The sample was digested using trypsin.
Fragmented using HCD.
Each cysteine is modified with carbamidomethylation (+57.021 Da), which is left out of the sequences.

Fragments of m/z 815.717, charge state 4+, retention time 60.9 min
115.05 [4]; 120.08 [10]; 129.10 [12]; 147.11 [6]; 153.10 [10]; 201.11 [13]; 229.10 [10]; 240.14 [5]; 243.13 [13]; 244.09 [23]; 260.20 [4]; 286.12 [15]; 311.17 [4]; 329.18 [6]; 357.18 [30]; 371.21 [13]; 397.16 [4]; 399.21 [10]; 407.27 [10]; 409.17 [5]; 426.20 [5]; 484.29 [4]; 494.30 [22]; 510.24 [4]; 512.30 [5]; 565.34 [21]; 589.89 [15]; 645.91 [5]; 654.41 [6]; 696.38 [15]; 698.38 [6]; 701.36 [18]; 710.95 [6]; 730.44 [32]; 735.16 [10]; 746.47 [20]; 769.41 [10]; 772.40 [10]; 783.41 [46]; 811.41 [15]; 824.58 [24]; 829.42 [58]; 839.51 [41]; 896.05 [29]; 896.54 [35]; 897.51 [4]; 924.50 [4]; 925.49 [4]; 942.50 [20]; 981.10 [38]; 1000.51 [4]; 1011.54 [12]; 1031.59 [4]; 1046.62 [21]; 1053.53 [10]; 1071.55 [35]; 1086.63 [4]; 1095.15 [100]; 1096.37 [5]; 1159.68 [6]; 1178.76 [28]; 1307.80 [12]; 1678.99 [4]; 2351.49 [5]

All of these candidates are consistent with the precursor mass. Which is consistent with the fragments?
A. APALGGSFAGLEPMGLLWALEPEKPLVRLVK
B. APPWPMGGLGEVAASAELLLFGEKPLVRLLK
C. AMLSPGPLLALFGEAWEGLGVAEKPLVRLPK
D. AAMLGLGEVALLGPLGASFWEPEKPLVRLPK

Answer: A

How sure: confident
Fragment ions: 147.11 is y1 | 824.58 is y7 | 1178.76 is y10 | 589.89 is y10²⁺ | 1307.80 is y11 | 654.41 is y11²⁺ | 710.95 is y12²⁺ | 746.47 is y13²⁺ | 839.51 is y14²⁺ | 896.05 is y15²⁺ | 981.10 is y17²⁺ | 1046.62 is y18²⁺ | 1095.15 is y19²⁺ | 730.44 is y19³⁺ | 1159.68 is y20²⁺ | 240.14 is b3 | 701.36 is b8 | 772.40 is b9 | 829.42 is b10 | 942.50 is b11 | 1071.55 is b12 | 129.10 is y1-H2O | 1086.63 is y19-NH3²⁺ | 811.41 is b10-H2O | 924.50 is b11-H2O | 1053.53 is b12-H2O | 115.05 is internal GG | 201.11 is internal PM-CO | 229.10 is internal PM | 243.13 is internal LE | 286.12 is internal PMG | 399.21 is internal PMGL | 484.29 is internal LLWA | 565.34 is internal PEKPL | 698.38 is internal PMGLLW | 120.08 is imm. F